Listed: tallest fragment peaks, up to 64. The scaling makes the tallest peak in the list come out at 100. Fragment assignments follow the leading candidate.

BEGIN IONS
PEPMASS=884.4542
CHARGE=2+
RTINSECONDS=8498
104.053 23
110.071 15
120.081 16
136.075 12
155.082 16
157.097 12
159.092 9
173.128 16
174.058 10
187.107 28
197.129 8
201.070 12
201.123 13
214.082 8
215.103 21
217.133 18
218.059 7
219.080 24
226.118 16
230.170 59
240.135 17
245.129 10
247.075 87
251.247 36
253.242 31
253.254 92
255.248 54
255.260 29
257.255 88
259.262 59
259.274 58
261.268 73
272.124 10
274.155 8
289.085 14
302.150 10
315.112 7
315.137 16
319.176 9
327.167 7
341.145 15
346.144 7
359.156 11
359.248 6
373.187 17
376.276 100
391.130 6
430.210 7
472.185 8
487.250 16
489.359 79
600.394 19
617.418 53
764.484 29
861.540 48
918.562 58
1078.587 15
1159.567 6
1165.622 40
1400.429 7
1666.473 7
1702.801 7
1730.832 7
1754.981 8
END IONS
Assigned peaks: 376.276: y1 +K(+229.16) | 489.359: y2 +I | 617.418: y3 +Q | 764.484: y4 +F | 861.540: y5 +P | 918.562: y6 +G | 1078.587: y7 +C(+57.02) | 1165.622: y8 +S | 247.075: b2 +MD | 346.144: b3 +V | 359.248: y1-NH3 | 600.394: y3-NH3 | 472.185: b5-H2O | 219.080: a2 | 272.124: internal DVG | 302.150: internal GPF | 315.112: internal C(+57.02)GP | 359.156: internal DVGS | 373.187: internal PFQ | 430.210: internal GPFQ | 104.053: imm(M) | 120.081: imm(F) | 230.170: intact tag
Best candidate: MDVGSLSC(+57.02)GPFQIK(+229.16)
Est. probability: 0.99
Chemical formula: C74[13C]4H127N18[15N]O23S2; Calculated monoisotopic mass: 1766.8898 Da; Mass error: +2.3 ppm; Intensity explained: 45%; Cleavages seen: 10 of 13; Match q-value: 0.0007; Precursor neutral mass: 1766.894 Da

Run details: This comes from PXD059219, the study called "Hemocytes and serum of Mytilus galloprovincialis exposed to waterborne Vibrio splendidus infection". The sample analysed here came from Mytilus galloprovincialis. Experimental condition: run type: fraction series; material: hemocytes; tmt mix: 5 control and 5 Vibrio splendidus infected pools; fraction: high pH fraction 5. Proteins were cut into peptides with trypsin. What were the spectra measured on? LTQ Orbitrap Elite.